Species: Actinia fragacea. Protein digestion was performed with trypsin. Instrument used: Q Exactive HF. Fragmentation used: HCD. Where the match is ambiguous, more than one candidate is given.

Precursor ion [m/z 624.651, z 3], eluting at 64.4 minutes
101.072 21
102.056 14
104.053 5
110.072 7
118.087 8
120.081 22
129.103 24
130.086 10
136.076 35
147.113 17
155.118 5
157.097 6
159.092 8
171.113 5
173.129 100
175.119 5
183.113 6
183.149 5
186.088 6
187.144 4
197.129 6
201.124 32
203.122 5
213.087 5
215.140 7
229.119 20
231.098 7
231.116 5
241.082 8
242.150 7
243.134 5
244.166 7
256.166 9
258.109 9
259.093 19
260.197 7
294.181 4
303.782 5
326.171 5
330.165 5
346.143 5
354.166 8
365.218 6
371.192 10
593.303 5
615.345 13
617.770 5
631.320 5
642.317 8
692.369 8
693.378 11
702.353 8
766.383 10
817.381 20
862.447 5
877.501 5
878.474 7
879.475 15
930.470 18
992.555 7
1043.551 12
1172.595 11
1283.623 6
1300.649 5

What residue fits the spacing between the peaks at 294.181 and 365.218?
Observed 71.037, residue mass 71.037, matched to alanine (A).

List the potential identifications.
* TVEEIQELLDAHEAFK (confidence 0.99)

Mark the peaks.
y1 147.113, y2 294.181, y3 365.218, y3²⁺ 183.113, y5 631.320, y6 702.353, y7 817.381, y8 930.470, y9 1043.551, y10 1172.595, y11 1300.649, b2 201.124, b3 330.165, y1-H2O 129.103, y1-NH3 130.086, y11-NH3 1283.623, y11-NH3²⁺ 642.317, a2 173.129, internal-EI-CO 215.140, internal-VE 229.119, internal-EE-CO 231.098, internal-EE-H2O 241.082, internal-IQ 242.150, internal-EI 243.134, internal-QE 258.109, internal-EE 259.093, internal-EIQ 371.192, immonium Q 101.072, immonium E 102.056, immonium H 110.072, immonium F 120.081

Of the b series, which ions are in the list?
b2 and b3.

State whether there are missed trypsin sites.
There are none.